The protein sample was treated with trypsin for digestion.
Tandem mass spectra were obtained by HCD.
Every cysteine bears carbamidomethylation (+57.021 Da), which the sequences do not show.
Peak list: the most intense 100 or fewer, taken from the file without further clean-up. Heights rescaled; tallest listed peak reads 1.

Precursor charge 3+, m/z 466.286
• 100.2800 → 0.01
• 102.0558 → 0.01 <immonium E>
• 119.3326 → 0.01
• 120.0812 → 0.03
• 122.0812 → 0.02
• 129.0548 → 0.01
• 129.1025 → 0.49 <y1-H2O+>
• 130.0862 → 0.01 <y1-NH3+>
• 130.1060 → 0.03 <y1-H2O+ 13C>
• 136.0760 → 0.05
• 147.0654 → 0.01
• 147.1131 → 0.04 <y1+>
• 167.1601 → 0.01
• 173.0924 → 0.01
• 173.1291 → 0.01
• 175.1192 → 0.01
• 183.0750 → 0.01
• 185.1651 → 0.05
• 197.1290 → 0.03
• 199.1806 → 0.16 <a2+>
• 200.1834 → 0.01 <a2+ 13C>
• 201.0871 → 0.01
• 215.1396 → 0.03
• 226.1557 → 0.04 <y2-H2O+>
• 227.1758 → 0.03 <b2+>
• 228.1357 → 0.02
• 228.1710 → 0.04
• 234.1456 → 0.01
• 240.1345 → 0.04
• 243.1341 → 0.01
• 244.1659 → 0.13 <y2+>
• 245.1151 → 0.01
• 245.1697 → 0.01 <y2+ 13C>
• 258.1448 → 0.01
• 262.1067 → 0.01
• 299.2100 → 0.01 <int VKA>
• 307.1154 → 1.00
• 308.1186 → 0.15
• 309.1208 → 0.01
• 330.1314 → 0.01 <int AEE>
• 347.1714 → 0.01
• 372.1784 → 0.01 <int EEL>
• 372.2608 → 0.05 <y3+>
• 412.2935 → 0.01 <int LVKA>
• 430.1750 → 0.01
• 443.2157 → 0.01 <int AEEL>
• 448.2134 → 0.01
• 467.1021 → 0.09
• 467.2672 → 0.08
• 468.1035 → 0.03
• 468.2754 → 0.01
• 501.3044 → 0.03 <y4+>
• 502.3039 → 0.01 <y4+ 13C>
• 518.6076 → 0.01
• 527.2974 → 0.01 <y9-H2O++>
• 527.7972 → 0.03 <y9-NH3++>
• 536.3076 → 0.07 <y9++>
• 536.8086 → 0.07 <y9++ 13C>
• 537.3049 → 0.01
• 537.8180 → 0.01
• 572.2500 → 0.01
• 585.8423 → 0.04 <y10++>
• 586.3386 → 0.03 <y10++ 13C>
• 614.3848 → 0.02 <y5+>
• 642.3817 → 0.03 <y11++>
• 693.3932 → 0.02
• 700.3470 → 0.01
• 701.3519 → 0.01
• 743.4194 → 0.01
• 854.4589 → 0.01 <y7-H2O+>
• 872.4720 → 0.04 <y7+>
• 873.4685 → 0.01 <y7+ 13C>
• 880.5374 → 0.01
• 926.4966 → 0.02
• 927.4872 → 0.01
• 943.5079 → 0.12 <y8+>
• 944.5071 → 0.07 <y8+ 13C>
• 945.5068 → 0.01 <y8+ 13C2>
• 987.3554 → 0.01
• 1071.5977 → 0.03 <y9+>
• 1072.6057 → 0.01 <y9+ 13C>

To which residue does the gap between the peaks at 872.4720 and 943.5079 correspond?
The observed gap, 71.0359, agrees with the residue mass of alanine (A), 71.0371.

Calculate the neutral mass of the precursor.
That works out to 1395.836 Da: (m/z − 1.00728) × 3.

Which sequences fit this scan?
LLVKAEELEKPK
P(correct): 0.99